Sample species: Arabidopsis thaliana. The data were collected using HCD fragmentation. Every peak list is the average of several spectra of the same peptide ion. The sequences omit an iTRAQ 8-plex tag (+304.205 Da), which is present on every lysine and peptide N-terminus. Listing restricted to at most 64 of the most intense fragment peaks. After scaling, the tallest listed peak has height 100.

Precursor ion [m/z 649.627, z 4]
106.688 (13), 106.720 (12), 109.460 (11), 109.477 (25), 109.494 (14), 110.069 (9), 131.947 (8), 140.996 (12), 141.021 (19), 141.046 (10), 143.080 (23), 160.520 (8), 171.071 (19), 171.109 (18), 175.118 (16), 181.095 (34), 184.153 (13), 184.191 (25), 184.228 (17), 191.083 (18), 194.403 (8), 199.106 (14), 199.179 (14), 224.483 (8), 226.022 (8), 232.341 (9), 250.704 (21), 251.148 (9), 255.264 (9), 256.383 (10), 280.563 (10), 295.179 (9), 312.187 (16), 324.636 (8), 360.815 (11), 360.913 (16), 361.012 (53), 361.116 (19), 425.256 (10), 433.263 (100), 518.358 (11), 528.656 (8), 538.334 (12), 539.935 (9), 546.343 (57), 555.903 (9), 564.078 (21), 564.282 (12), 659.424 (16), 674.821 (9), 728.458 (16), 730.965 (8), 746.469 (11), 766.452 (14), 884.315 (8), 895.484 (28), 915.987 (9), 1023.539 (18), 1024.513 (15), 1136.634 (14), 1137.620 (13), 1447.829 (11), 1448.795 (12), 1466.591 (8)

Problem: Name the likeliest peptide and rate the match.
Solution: QLISMASLPTLLQEEVLHLR
Conf.: 99%

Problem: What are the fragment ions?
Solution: 110.069 (Imm-H); 175.118 (y1); 312.187 (internal LPT); 425.256 (y3); 433.263 (b1); 518.358 (a2); 538.334 (y4); 546.343 (b2); 659.424 (b3); 728.458 (b4-H2O); 746.469 (b4); 766.452 (y6); 895.484 (y7); 1023.539 (y8); 1136.634 (y9); 1137.620 (y9 isotope); 1447.829 (y12)

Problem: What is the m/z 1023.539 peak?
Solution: m/z 1023.539 is assigned as y8, that is, the last 8 residues (QEEVLHLR), charge 1+.

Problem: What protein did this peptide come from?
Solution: Glutathione gamma-glutamylcysteinyltransferase 1 (PCS1, Q9S7Z3), residues 443 to 462.

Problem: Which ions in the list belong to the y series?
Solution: y1, y3, y4, y6, y7, y8, y9 and y12.